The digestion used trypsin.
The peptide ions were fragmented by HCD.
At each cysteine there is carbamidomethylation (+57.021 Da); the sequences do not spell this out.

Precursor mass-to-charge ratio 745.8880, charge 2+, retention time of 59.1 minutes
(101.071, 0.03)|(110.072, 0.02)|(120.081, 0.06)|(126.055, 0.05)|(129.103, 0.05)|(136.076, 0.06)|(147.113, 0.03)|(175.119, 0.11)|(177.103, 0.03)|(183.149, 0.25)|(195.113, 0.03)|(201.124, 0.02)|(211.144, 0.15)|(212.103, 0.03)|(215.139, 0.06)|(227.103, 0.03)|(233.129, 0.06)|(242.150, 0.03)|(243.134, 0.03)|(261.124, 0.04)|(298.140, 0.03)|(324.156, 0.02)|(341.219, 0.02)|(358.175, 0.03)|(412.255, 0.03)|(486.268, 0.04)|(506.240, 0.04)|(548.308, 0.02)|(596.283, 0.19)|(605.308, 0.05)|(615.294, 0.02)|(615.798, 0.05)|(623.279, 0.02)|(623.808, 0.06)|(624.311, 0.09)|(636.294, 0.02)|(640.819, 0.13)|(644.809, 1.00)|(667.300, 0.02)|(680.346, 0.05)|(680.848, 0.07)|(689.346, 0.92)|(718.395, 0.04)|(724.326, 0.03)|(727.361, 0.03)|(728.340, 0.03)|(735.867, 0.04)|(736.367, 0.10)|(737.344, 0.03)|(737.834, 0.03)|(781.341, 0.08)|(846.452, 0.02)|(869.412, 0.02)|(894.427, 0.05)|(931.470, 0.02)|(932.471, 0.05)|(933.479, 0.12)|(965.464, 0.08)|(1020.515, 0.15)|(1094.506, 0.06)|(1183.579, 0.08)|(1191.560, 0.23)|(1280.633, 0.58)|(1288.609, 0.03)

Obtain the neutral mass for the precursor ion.
1489.761 Da; that is (m/z − 1.00728) times 2.

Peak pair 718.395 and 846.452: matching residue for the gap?
The gap amounts to 128.057; the matching residue is glutamine (Q) at residue mass 128.059.

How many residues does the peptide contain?
It has 13 residues.

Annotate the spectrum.
175.119 -> y1, 506.240 -> y4, 605.308 -> y5, 718.395 -> y6, 846.452 -> y7, 933.479 -> y8, 1020.515 -> y9, 1183.579 -> y10, 1280.633 -> y11, 640.819 -> y11++, 689.346 -> y12++, 211.144 -> b2, 358.175 -> y3-NH3, 680.346 -> y12-H2O++, 183.149 -> a2, 195.113 -> internal PP, 233.129 -> internal PY-CO, 242.150 -> internal QL, 261.124 -> internal PY, 341.219 -> internal QLV, 101.071 -> Q immonium, 136.076 -> Y immonium, 680.848 -> y12-H2O++ M+1

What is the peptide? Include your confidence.
LPPYSSQLVMAER (99%)

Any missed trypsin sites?
No site was missed.

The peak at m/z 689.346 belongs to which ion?
At m/z 689.346 the ion is y12++, which denotes the last 12 residues (PPYSSQLVMAER), charge 2+.

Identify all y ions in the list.
y1, y4, y5, y6, y7, y8, y9, y10, y11 and y12.

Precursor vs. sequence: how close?
With a calculated m/z of 745.8872, the error comes to +1.0 ppm.